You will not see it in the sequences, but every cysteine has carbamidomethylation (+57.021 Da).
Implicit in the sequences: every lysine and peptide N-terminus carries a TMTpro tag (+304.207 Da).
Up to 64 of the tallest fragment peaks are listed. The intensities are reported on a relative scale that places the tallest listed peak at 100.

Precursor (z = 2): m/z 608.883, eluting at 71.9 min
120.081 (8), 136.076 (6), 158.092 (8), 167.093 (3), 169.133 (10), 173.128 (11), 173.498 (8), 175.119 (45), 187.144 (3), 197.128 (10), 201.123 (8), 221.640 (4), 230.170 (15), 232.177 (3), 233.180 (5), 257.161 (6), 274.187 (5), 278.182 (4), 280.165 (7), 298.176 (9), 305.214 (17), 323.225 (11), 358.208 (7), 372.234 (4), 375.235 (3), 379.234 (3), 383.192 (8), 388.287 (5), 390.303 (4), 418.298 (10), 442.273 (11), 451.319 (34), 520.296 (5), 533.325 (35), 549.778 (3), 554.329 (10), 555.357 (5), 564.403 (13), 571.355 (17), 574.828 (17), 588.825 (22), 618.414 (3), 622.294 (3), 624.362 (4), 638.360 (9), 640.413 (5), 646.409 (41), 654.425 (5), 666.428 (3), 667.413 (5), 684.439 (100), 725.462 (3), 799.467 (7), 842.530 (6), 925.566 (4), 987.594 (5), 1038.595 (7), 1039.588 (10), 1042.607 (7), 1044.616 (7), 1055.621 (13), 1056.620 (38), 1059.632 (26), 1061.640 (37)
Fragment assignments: 684.44: y6, 175.12: y1, 646.41: b3, 533.33: b2, 571.36: y5, 305.21: whole tag, 173.13: int VT-CO, 554.33: y5-NH3, 197.13: int PV, 418.30: b1, 169.13: int PV-CO, 298.18: int PVT, 158.09: y1-NH3, 201.12: int VT, 799.47: y7, 280.17: int PVT-H2O, 358.21: y3-NH3, 842.53: b5, 257.16: y2-NH3, 274.19: y2, 667.41: y6-NH3, 390.30: a1, 925.57: b6-H2O, 375.24: y3, 618.41: a3, 666.43: y6-H2O
Best match: LDLPVTVR (confidence 0.99)
PTMs: only the fixed ones
Theoretical neutral mass: 1215.7512 Da
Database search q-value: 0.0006
Protein's organism: Rattus norvegicus

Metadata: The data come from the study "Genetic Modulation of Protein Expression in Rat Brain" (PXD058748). The sample under study is from Rattus norvegicus. Experimental condition: material: whole brain. The protein sample was treated with trypsin for digestion. The instrument in this experiment was Orbitrap Fusion; ions were fragmented by HCD.